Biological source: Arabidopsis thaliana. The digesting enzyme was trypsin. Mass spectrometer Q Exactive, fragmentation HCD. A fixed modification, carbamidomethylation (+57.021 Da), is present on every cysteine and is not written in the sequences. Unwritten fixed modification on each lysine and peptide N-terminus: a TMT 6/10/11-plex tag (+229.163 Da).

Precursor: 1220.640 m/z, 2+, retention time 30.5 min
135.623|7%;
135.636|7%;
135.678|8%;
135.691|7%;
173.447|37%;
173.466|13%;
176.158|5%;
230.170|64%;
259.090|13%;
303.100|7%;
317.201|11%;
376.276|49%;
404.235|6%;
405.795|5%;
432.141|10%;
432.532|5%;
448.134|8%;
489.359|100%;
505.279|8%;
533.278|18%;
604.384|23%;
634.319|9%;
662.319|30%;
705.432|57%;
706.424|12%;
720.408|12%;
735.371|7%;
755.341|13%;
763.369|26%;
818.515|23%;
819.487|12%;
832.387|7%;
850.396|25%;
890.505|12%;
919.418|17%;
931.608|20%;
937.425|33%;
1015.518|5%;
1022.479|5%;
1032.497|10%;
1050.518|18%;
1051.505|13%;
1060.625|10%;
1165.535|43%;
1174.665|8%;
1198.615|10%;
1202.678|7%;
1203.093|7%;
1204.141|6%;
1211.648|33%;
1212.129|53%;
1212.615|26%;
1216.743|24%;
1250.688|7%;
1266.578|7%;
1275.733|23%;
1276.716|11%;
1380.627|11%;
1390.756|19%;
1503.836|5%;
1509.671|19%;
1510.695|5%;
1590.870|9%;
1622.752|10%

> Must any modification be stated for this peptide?
No modifications to list.

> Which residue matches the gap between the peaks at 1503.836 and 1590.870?
The spacing comes out at 87.034. That corresponds to serine (S), residue mass 87.032.

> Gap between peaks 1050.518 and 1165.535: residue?
The spacing comes out at 115.017. That corresponds to aspartate (D), residue mass 115.027.

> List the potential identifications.
1. SSEETSSIDTNELITDLK (confidence 0.99)

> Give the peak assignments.
489.359 -> y(2); 230.170 -> cleaved tag; 705.432 -> y(4); 1212.129 -> parent-NH3 2+; 376.276 -> y(1); 1165.535 -> b(9); 937.425 -> b(7); 662.319 -> b(4); 763.369 -> b(5); 850.396 -> b(6); 1275.733 -> y(9); 818.515 -> y(5); 604.384 -> y(3); 931.608 -> y(6); 1509.671 -> b(12); 1390.756 -> y(10); 533.278 -> b(3); 1050.518 -> b(8); 919.418 -> b(7)-H2O; 259.090 -> int. EE; 1380.627 -> b(11); 317.201 -> b(1); 1032.497 -> b(8)-H2O; 1622.752 -> b(13); 1060.625 -> y(7); 1590.870 -> y(12); 634.319 -> a(4); 505.279 -> a(3); 735.371 -> a(5); 832.387 -> b(6)-H2O; 1266.578 -> b(10); 404.235 -> b(2); 1503.836 -> y(11)

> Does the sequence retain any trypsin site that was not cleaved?
Missed sites: 0.

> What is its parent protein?
Protein CURVATURE THYLAKOID 1A, chloroplastic (CURT1A, O04616), residues 64 to 81 (not unique: other genes encoding it, 1).

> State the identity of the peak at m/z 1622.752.
The peak at m/z 1622.752 is assigned to b(13), which represents the first 13 residues (SSEETSSIDTNEL), charge 1+.

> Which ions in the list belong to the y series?
y1, y2, y3, y4, y5, y6, y7, y9, y10, y11 and y12.